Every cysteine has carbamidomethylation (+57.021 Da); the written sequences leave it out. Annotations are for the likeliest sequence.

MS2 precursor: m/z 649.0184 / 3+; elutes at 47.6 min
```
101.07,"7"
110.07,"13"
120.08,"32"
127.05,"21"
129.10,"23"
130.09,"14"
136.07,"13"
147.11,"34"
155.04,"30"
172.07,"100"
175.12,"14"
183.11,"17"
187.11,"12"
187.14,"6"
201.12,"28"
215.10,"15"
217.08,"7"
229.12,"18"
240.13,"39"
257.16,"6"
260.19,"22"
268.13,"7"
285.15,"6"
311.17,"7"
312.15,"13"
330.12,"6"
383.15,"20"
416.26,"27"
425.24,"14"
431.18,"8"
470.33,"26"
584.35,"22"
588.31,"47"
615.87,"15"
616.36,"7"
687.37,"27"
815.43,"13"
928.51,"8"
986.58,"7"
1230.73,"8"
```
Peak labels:
| m/z | ion |
|---|---|
| 172.07 | b2 |
| 147.11 | y1 |
| 120.08 | immonium F |
| 155.04 | b2-NH3 |
| 201.12 | int ID-CO |
| 470.33 | y4 |
| 129.10 | y1-H2O |
| 260.19 | y2 |
| 383.15 | b4-NH3 |
| 229.12 | int ID |
| 615.87 | y11^2+ |
| 215.10 | int DV |
| 130.09 | y1-NH3 |
| 187.11 | int DV-CO |
| 1230.73 | y11 |
| 268.13 | b3-NH3 |
| 217.08 | int DT |
| 257.16 | a3 |
| 330.12 | int DVD |
| 285.15 | b3 |
| 187.14 | y3^2+ |
Proposed peptide: GNIDVDTPFGAM[Oxidation]KLPIIK
ID confidence: 0.90
Formula: C88H145N21O26S | Matched intensity: 57% | Bond coverage: 7 of 17 | Measured neutral mass: 1944.033 Da

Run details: The sample comes from Arabidopsis thaliana. Conditions of this sample: strain: Col-0; material: seedling nuclei; time: 15-day-old seedlings; medium: MS medium with 1% sucrose; extract: nuclear protein extract. The protein sample was treated with trypsin for digestion. Data were collected on Q Exactive Plus.